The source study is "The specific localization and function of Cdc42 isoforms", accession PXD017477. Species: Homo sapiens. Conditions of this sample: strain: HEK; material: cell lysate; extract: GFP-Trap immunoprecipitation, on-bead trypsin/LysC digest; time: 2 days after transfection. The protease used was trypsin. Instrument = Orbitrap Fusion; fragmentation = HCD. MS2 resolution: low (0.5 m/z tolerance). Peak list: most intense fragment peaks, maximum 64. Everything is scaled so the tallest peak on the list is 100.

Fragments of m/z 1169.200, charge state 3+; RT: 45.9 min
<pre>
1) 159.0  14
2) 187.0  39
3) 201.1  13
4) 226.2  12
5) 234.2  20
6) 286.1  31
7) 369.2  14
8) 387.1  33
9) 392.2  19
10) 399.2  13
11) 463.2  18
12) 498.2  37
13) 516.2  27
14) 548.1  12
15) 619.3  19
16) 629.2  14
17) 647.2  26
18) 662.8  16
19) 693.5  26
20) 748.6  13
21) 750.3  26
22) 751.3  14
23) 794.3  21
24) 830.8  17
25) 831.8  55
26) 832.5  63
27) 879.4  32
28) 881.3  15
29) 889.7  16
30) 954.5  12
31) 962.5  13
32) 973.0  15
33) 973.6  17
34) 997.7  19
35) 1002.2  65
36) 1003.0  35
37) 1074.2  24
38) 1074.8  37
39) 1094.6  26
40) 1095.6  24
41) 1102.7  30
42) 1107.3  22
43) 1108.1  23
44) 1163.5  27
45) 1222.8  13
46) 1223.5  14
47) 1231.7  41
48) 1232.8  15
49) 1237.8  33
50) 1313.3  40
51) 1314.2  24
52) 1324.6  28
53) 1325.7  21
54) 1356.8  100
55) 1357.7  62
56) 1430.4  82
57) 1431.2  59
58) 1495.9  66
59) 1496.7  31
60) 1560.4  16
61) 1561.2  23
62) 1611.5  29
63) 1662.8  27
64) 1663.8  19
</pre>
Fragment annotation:
ion	m/z
y(2)	234.2
y(4)	392.2
y(5)	463.2
y(8)	750.3
y(9)	879.4
y(11)	1094.6
y(12)	1223.5
y(13)	1324.6
y(17)	1662.8
y(17) 2+	831.8
y(18) 2+	889.7
y(20) 2+	1002.2
y(22) 2+	1102.7
y(24) 2+	1231.7
y(25) 2+	1313.3
y(26) 2+	1356.8
y(27) 2+	1430.4
y(28) 2+	1495.9
y(29) 2+	1560.4
y(30) 3+	1074.2
y(31) 3+	1107.3
b(2)	187.0
b(3)	286.1
b(4)	387.1
b(5)	516.2
b(6)	647.2
b(7)	794.3
b(8)	881.3
b(4)-H2O	369.2
b(5)-H2O	498.2
b(6)-H2O	629.2
a(2)	159.0
y(28) 3+ or b(18)-H2O 2+	997.7
precursor-H2O 3+	1163.5
y(8) iso1	751.3
y(13) iso1	1325.7
y(17) iso1	1663.8
Assignment: GEVTEMFSYEESNPKDPAAVTESKEGTEASASK
Posterior probability: 0.99
Alternatives: none close
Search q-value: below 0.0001 | Protein match: Signal peptide peptidase (HM13, Q8TCT9) | Residues the ladder does not order: G1-E2, S12-N13, P14-K15, P17-V20, S23-K24, G26-E28, S30-A31, S32-K33